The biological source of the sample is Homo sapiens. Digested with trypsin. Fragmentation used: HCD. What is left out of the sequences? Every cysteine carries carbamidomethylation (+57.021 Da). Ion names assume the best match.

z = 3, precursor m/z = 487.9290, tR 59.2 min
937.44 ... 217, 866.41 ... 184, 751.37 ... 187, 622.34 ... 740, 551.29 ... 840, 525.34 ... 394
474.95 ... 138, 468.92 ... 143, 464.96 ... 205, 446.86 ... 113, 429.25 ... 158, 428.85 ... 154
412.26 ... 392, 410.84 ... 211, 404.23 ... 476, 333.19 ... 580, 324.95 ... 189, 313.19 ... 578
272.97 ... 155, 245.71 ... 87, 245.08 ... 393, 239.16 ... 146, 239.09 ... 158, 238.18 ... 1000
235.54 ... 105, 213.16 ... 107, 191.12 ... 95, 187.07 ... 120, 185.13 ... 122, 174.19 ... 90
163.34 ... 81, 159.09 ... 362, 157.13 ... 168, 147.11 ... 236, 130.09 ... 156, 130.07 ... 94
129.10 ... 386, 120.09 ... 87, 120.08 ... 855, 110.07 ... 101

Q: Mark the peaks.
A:
120.08 → F immonium
129.10 → y1-H2O
130.09 → y1-NH3
147.11 → y1
157.13 → a2
159.09 → W immonium
185.13 → b2
187.07 → int AD
213.16 → int VL
245.08 → int DE
313.19 → b3
333.19 → y2
404.23 → y3
412.26 → b4
525.34 → b5
551.29 → y4
622.34 → y5
751.37 → y6
866.41 → y7
937.44 → y8

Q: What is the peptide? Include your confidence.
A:
1. LAQVLADEAFAWK (confidence 99%)

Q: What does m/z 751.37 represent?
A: The peak at m/z 751.37 comes from y6, that is, the last 6 residues (EAFAWK), charge 1+.

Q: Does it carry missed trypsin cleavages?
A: None were missed.